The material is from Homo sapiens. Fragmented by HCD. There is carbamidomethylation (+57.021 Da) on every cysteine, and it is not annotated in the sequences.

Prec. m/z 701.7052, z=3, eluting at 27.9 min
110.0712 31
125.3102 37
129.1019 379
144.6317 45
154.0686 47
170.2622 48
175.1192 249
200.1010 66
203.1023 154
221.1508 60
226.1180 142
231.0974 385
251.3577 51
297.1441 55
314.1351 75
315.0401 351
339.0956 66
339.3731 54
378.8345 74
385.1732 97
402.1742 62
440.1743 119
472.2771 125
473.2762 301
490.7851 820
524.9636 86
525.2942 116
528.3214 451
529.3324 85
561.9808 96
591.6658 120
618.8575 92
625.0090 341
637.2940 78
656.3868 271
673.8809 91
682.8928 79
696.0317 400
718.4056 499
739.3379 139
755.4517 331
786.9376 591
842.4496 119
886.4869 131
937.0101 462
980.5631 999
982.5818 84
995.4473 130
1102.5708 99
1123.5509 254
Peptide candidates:
* TETAQHAQGAKPQVQPQKR (very strong, 99%)
Mods: none | Molecular formula: C88H147N31O29 | Theoretical neutral mass: 2102.0981 Da | Mass error: -2.1 ppm | Matched intensity: 73% | Backbone bonds with an ion: 12 of 18 | Protein match: Ferrochelatase, mitochondrial (FECH, P22830) | Location: 47-65 | Species: Homo sapiens | Observed mass: 2102.094 Da
Identified fragments: {"110.0712": "imm H", "175.1192": "y1", "200.1010": "AQ internal", "203.1023": "a2", "226.1180": "PQ internal", "231.0974": "b2", "314.1351": "b3-H2O", "385.1732": "b4-H2O", "490.7851": "y8(2+)", "528.3214": "y4", "618.8575": "y11(2+)", "625.0090": "y17(3+)", "656.3868": "y5", "682.8928": "y12(2+)", "696.0317": "precursor-NH3(3+)", "718.4056": "y13(2+)", "739.3379": "b7", "755.4517": "y6", "786.9376": "y14(2+)", "842.4496": "y15-NH3(2+)", "886.4869": "y16(2+)", "937.0101": "y17(2+)", "980.5631": "y8", "995.4473": "b10", "1123.5509": "b11"}